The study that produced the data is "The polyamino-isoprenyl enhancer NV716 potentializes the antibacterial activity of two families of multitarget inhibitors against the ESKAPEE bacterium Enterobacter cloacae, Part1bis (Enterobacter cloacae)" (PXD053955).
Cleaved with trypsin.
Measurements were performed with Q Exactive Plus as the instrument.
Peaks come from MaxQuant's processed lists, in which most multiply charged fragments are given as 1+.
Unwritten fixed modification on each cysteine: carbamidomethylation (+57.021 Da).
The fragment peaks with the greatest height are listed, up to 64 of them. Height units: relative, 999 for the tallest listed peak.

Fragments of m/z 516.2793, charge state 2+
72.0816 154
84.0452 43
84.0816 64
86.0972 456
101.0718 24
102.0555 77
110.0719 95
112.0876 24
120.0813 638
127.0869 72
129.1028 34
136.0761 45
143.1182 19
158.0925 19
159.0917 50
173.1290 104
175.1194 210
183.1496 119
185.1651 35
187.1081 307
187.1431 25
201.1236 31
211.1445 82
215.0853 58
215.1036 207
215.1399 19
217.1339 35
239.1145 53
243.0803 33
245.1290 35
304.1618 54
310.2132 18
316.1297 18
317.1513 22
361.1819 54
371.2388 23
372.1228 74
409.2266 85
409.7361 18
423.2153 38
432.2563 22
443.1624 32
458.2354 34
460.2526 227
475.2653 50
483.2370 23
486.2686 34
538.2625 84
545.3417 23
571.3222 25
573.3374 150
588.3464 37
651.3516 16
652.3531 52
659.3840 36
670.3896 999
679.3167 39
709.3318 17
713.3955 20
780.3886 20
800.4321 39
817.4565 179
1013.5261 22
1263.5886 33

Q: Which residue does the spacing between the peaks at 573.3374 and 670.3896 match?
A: The gap equals 97.0522 and corresponds to proline (P), which has a residue mass of 97.0528.

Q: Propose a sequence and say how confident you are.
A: DVFPIVADR [firm]

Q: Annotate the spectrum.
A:
- y1 +R, 175.1194
- y3 +AD, 361.1819
- y4 +V, 460.2526
- y5 +I, 573.3374
- y6 +P, 670.3896
- y7 +F, 817.4565
- b2 +DV, 215.1036
- y1-17, 158.0925
- y7-17, 800.4321
- a2, 187.1081
- int PI-28, 183.1496
- int PI, 211.1445
- int FP-28, 217.1339
- int FP, 245.1290
- int PIV, 310.2132
- imm V, 72.0816
- imm L/I, 86.0972
- imm R-17, 112.0876
- imm F, 120.0813